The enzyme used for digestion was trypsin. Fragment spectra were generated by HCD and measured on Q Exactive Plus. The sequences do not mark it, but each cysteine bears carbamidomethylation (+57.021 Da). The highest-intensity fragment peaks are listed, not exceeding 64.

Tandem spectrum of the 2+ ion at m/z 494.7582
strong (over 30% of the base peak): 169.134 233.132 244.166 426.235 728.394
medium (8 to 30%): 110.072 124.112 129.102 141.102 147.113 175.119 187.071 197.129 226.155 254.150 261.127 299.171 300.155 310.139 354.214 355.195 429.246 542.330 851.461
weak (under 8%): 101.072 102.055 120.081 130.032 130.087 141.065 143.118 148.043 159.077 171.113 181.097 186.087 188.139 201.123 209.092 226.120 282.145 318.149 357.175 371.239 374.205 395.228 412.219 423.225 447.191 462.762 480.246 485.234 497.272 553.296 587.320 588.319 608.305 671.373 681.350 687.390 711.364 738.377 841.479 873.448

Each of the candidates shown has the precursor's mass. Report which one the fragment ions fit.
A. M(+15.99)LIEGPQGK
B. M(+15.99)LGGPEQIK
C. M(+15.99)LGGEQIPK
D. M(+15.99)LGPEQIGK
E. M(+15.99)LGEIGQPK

Best fit: E
Per candidate, the matched b and y ions number 6 for A, 6 for B, 7 for C, 6 for D and 10 for E.

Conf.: 99%
Identified fragments:
- 147.11: y1 +K
- 244.17: y2 +P
- 429.25: y4 +GQ
- 542.33: y5 +I
- 671.37: y6 +E
- 728.39: y7 +G
- 841.48: y8 +L
- 261.13: b2 +M(+15.99)L
- 318.15: b3 +G
- 447.19: b4 +E
- 129.10: y1-H2O
- 130.09: y1-NH3
- 226.16: y2-H2O
- 354.21: y3-H2O
- 355.20: y3-NH3
- 412.22: y4-NH3
- 711.36: y7-NH3
- 197.13: b2-CH4SO
- 254.15: b3-CH4SO
- 553.30: b6-CH4SO
- 233.13: a2
- 462.76: parent-CH4SO 2+
- 143.12: internal LG-CO
- 159.08: internal GE-CO
- 171.11: internal LG
- 186.09: internal GQ
- 187.07: internal GE
- 226.12: internal QP
- 282.15: internal LGE-H2O
- 299.17: internal IGQ
- 300.16: internal LGE
- 357.18: internal GEIG
- 101.07: immonium Q
- 102.06: immonium E